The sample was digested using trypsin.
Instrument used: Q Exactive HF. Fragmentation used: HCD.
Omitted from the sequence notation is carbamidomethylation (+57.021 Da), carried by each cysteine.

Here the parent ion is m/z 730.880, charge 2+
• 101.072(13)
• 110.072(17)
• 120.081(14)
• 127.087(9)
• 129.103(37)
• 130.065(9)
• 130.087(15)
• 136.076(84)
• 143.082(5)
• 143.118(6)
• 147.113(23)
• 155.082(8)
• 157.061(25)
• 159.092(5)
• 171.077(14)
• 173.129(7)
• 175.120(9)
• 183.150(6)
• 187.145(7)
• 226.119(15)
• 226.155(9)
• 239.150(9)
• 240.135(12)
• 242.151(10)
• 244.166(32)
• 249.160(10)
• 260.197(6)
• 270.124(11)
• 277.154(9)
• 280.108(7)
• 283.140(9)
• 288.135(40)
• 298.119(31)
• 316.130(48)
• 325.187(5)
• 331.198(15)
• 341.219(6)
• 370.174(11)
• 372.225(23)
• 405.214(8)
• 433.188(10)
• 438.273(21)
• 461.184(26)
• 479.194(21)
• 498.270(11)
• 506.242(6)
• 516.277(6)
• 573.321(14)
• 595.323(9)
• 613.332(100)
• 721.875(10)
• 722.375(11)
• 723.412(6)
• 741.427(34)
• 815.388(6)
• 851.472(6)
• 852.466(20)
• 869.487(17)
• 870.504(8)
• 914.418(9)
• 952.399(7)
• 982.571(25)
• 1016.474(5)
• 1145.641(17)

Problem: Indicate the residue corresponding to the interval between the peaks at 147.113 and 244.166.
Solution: Gap 97.053: proline (P), residue mass 97.053.

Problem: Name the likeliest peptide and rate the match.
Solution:
1. EWYLQKPGQSPK | 0.99

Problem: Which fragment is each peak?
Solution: 147.113 = y1, 244.166 = y2, 331.198 = y3, 516.277 = y5, 613.332 = y6, 741.427 = y7, 869.487 = y8, 982.571 = y9, 1145.641 = y10, 573.321 = y10^2, 316.130 = b2, 479.194 = b3, 129.103 = y1-18, 130.087 = y1-17, 226.155 = y2-18, 498.270 = y5-18, 595.323 = y6-18, 723.412 = y7-18, 851.472 = y8-18, 852.466 = y8-17, 298.119 = b2-18, 461.184 = b3-18, 288.135 = a2, 721.875 = parent-18^2, 722.375 = parent-17^2, 127.087 = PG-28 internal, 155.082 = PG internal, 242.151 = LQ internal, 249.160 = YL-28 internal, 277.154 = YL internal, 283.140 = PGQ internal, 370.174 = PGQS internal, 405.214 = YLQ internal, 101.072 = imm Q, 136.076 = imm Y, 159.092 = imm W

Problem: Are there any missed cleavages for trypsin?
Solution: Count: 0.

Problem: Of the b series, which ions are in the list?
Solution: b2 and b3.

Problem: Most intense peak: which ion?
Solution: The peak at m/z 613.332 belongs to y6, i.e. the last 6 residues (PGQSPK), charge 1+.

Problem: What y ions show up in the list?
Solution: y1, y2, y3, y5, y6, y7, y8, y9 and y10.